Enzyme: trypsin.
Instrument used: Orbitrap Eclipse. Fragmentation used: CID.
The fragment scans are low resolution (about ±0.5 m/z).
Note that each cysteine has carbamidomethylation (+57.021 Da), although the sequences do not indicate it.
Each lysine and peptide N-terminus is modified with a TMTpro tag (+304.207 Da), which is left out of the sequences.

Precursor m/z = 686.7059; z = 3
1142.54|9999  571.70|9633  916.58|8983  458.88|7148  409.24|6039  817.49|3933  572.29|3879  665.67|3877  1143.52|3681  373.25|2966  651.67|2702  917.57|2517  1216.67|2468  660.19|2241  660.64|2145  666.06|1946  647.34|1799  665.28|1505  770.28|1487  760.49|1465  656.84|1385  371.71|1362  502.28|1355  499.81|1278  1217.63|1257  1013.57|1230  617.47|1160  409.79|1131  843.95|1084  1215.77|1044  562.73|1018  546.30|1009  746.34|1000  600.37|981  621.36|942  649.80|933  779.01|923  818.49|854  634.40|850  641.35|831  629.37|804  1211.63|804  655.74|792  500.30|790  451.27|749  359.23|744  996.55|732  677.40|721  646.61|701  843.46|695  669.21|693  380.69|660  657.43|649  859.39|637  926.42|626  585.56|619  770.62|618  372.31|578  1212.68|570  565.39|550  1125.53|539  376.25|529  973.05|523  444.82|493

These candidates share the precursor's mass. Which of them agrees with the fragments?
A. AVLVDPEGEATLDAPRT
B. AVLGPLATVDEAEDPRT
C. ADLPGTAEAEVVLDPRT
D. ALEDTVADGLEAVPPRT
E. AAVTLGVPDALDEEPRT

E, that is, AAVTLGVPDALDEEPRT. Count the b and y ions that match: 3 for A, 6 for B, 5 for C, 3 for D and 15 for E.

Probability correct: 99%
Ion assignments: 373.25: y3, 376.25: b1, 409.24: b6++, 458.88: b7++, 502.28: y4, 546.30: b3, 571.70: y10++, 600.37: b10++, 621.36: y11++, 629.37: b4-H2O, 647.34: b4, 649.80: y12++, 656.84: b11++, 746.34: y6, 760.49: b5, 779.01: b13++, 817.49: b6, 818.49: b6 isotope, 843.95: b14++, 859.39: y7, 916.58: b7, 917.57: b7 isotope, 1013.57: b8, 1125.53: y10-NH3, 1142.54: y10, 1143.52: y10 isotope